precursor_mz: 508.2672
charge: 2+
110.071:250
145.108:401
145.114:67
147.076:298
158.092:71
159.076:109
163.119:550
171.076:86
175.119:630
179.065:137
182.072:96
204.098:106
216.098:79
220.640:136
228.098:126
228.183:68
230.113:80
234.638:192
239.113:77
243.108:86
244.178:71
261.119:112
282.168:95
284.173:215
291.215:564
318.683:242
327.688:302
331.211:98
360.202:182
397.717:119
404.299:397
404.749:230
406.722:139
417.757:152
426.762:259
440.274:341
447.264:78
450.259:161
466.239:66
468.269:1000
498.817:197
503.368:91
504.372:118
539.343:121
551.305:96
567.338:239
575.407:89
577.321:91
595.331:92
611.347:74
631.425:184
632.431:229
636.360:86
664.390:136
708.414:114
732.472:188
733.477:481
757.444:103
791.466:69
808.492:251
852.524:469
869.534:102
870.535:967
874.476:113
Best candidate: (itraq4)-VSHVSTGGGA 99%
Modifications: an iTRAQ 4-plex tag on the N-terminus; Formula: C39[13C]3H70N13[15N]O15; Calculated monoisotopic mass: 1014.5216 Da
Labelled peaks: b3 (468.269), whole tag (145.108), a3 (440.274), b5²⁺ (327.688), y2 (147.076), imm. H (110.071), b5-H2O²⁺ (318.683), b4 (567.338), b3-H2O (450.259), b7²⁺ (406.722), a4 (539.343), b7-H2O²⁺ (397.717), y4 (261.119), y3 (204.098), b2 (331.211), y4-H2O (243.108), b5-H2O (636.360), internal TGG (216.098), b1 (244.178)

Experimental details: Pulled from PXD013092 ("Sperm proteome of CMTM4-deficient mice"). The biological material was derived from Mus musculus. Experimental condition: material: sperm; itraq mix: Cmtm4 knockout and wild type. The digesting enzyme was trypsin. MS/MS acquired on Q Exactive.